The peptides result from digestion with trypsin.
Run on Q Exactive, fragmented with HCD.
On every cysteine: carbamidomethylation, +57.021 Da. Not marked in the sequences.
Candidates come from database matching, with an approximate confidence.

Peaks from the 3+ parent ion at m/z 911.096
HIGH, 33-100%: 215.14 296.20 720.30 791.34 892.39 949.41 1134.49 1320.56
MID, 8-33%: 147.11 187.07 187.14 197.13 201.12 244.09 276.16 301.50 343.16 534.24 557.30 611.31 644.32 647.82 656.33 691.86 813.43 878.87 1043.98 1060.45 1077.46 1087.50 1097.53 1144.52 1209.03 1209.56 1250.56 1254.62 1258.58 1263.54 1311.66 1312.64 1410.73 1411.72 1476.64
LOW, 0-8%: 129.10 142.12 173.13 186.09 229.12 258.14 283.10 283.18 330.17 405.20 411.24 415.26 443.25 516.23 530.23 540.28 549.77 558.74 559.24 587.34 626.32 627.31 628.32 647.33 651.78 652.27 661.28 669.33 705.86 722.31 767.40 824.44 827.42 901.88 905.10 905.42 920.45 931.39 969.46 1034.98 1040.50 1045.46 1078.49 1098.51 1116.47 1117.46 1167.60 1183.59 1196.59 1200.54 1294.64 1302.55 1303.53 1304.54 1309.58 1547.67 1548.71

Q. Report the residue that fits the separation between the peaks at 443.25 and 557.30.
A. Gap of 114.05 observed, consistent with residue mass 114.04 for asparagine (N).

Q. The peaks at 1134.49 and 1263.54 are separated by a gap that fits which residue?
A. Difference 129.05, in line with glutamate (E) (residue mass 129.04).

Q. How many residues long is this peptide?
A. It has 26 residues.

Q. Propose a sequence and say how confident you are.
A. LTVENSPKQEAGITEGQGTAGEEEEK (strong, 90%)

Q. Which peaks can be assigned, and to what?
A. 129.10: y1-H2O; 147.11: y1; 173.13: TV-CO internal; 186.09: GQ internal; 187.07: EG internal; 187.14: a2; 197.13: b2-H2O; 201.12: TV internal; 215.14: b2; 229.12: VE internal; 244.09: EN internal; 258.14: y2-H2O; 276.16: y2; 296.20: b3-H2O; 330.17: TVE internal; 343.16: VEN internal; 405.20: y3; 415.26: a4; 443.25: b4; 516.23: y4-H2O; 530.23: y10-H2O++; 534.24: y4; 557.30: b5; 558.74: y11-H2O++; 559.24: y11-NH3++; 611.31: PKQEAG internal; 626.32: b6-H2O; 627.31: b6-NH3; 644.32: b6; 720.30: y6; 791.34: y7; 892.39: y8; 905.10: p-H2O+++; 905.42: p-NH3+++; 920.45: b18++; 931.39: y9-H2O; 949.41: y9; 1060.45: y10-NH3; 1077.46: y10; 1116.47: y11-H2O; 1117.46: y11-NH3; 1134.49: y11; 1200.54: y23-H2O++; 1209.56: y23++; 1250.56: y24-NH3++; 1254.62: b12; 1263.54: y12

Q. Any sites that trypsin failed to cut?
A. Number missed: 1, directly after K8.

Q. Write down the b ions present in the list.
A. b2, b4, b5, b6, b12 and b18.